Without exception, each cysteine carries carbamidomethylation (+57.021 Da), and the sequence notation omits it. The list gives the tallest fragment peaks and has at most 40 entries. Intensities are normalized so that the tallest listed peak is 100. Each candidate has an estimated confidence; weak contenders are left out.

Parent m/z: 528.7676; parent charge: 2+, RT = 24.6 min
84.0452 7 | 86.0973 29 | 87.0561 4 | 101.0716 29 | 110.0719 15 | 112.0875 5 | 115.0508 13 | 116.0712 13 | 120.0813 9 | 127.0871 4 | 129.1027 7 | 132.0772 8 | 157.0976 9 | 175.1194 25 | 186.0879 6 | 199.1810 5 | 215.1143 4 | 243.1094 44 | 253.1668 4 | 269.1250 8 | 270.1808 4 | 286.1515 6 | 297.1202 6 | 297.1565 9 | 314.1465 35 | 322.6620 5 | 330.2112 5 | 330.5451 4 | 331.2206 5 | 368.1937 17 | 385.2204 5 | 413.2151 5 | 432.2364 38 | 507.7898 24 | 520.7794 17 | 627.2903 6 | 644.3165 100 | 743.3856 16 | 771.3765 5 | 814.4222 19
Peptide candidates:
1. GGQAVPDWAR | 0.99
Modified residues: none; Chemical formula: C46H69N15O14; Calculated monoisotopic mass: 1055.5148 Da; Intensity explained: 65%; Protein's organism: Candidatus Nitrospira; Observed mass: 1055.521 Da; Order not fixed by the main ion series: P6-D7, W8-A9
What each peak is: 644.32 is y5; 243.11 is b3; 432.24 is y3; 314.15 is b4; 101.07 is Imm-Q; 175.12 is y1; 814.42 is y7; 743.39 is y6; 115.05 is b2; 84.05 is Imm-Q-NH3; 297.12 is b4-NH3; 286.15 is a4; 627.29 is y5-NH3; 186.09 is int GQ; 322.66 is y5^2; 385.22 is a5; 413.22 is b5; 112.09 is Imm-R-NH3; 215.11 is a3; 87.06 is a2

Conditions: This one is from Candidatus Nitrospira inopinata. Proteolysis: trypsin. Setup: Q Exactive HF, HCD.